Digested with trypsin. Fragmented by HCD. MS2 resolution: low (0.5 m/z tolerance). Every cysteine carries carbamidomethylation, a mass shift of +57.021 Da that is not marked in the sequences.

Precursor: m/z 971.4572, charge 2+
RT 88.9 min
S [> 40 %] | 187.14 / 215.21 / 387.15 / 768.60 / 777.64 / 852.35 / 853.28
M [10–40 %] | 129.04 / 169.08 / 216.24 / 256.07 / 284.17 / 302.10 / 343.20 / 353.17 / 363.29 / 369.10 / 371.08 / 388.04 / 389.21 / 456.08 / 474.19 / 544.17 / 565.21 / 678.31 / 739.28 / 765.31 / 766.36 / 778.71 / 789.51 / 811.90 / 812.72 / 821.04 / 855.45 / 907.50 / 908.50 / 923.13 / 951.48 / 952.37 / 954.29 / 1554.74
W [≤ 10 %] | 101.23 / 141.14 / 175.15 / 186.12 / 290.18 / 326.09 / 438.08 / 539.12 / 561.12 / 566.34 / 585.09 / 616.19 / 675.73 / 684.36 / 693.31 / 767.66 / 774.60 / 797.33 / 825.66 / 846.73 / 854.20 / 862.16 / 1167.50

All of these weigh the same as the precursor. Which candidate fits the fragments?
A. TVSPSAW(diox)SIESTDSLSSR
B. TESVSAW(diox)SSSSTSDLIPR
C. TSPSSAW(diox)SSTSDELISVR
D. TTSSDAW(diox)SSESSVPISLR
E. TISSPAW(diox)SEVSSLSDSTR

E - TISSPAW(diox)SEVSSLSDSTR. Matched b and y ions by option: 3 for A, 3 for B, 3 for C, 4 for D and 15 for E.

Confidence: 90%
Fragment ions: 175.15 is y1, 187.14 is a2, 215.21 is b2, 284.17 is b3-H2O, 302.10 is b3, 363.29 is y3, 371.08 is b4-H2O, 389.21 is b4, 565.21 is y5, 566.34 is y5 M+1, 678.31 is y6, 693.31 is y12^2, 765.31 is y7, 766.36 is y7 M+1, 777.64 is y14^2, 821.04 is y15^2, 852.35 is y8, 853.28 is y8 M+1, 951.48 is y9, 952.37 is y9 M+1, 1167.50 is y11